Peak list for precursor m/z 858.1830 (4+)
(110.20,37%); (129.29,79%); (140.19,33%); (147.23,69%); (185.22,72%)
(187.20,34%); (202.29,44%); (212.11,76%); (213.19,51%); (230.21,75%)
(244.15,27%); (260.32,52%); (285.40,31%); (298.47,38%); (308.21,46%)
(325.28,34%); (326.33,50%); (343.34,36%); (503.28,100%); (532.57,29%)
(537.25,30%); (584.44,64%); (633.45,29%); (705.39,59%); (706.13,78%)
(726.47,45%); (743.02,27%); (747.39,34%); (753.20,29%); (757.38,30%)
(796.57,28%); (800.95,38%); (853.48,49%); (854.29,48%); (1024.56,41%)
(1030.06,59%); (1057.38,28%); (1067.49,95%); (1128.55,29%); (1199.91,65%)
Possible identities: {"QTIGNSC[Carbamidomethyl]GTIGLIHAVANNQDKLEFEDGSVLK via the M+1 peak": 0.40, "QTIGNSC[Carbamidomethyl]GTIGLIHAVANN[Deamidated]QDKLEFEDGSVLK": 0.10, "QTIGNSC[Carbamidomethyl]GTIGLIHAVAN[Deamidated]NQDKLEFEDGSVLK": 0.10, "QTIGNSC[Carbamidomethyl]GTIGLIHAVANNQ[Deamidated]DKLEFEDGSVLK": 0.05, "another sequence or form": 0.35}
Assigned peaks under the best match:
503.28	y_5
1067.49	y_30^3
129.29	y_1-H2O
230.21	b_2
147.23	y_1
260.32	y_2
853.48	precursor-H2O^4
202.29	a_2
1024.56	b_29^3
110.20	imm H
343.34	b_3
747.39	y_7
325.28	b_3-H2O
1057.38	b_30^3 or y_19^2

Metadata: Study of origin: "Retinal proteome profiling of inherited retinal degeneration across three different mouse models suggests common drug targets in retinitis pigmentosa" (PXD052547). This one is from Mus musculus. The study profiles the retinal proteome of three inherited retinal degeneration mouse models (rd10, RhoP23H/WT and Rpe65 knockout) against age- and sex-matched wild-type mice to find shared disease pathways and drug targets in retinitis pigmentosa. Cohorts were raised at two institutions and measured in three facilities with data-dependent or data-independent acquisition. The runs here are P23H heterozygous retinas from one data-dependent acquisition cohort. Sample conditions: material: retina; genotype: RhoP23H/WT heterozygous; health: retinitis pigmentosa model (autosomal dominant). Proteins were subjected to digestion with trypsin. The instrument in this experiment was Orbitrap Fusion Lumos; ions were fragmented by HCD. Fragment tolerance: 0.5 m/z.